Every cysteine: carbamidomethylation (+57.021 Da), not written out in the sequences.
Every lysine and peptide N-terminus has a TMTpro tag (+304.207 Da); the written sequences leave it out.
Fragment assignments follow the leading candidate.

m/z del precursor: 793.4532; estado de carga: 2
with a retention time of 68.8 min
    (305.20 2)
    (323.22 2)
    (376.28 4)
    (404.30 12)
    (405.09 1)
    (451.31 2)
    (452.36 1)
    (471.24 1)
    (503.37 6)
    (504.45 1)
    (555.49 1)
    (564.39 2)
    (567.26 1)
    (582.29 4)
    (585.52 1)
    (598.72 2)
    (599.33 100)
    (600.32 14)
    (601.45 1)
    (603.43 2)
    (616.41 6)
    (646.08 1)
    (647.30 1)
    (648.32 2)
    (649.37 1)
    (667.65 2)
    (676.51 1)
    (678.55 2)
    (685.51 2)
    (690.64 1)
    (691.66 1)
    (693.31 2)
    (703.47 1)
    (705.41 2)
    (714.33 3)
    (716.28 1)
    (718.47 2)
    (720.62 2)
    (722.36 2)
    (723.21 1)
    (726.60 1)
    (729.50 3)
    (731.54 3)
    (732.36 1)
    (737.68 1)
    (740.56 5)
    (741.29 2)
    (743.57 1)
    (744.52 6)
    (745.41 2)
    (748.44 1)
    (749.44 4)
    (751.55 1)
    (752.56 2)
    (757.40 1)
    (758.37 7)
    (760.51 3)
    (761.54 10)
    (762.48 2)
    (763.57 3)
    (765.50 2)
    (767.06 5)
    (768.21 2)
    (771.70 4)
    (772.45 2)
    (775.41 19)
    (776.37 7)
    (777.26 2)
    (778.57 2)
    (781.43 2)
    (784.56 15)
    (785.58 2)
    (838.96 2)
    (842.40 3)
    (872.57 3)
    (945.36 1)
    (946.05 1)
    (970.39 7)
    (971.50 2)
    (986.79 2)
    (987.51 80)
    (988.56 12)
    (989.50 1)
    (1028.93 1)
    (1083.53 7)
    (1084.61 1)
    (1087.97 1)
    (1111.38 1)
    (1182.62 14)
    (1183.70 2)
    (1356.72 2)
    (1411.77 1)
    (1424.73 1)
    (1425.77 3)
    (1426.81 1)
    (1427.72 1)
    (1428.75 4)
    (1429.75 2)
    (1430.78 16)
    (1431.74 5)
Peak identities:
376.28 a1
404.30 b1
503.37 b2
504.45 b2 iso1
582.29 y5-NH3
599.33 y5
600.32 y5 iso1
616.41 b3
714.33 y6
744.52 b4
745.41 b4 iso1
784.56 precursor-H2O 2+
842.40 y7
872.57 b5
970.39 y8
971.50 y8 iso1
987.51 b6
988.56 b6 iso1
1083.53 y9
1182.62 y10
1183.70 y10 iso1
Match: VVLQQDPQQAR
How sure: confident
Also possible: none
Chemical formula: C62[13C]7H117N19[15N]2O21; Matched intensity: 60%; From protein: Periplakin (PPL, O60437); Protein's organism: Homo sapiens; Measured neutral mass: 1584.892 Da; Residues whose order the peaks leave open: P7-R11

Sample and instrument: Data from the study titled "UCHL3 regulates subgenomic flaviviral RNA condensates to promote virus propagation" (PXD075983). Source organism: Homo sapiens. Conditions of this sample: strain: HEK293; material: streptavidin pulldown of cell lysate; extract: biotinylated proteins (BASU proximity labelling, streptavidin enrichment); mixed conditions: ZIKV sfRNA-BoxB or control RNA motif, Zika virus or mock infection. The digesting enzyme was trypsin. Note that the data were acquired on Q Exactive HF with CID fragmentation. Fragment masses are of low resolution, good to about 0.5 m/z.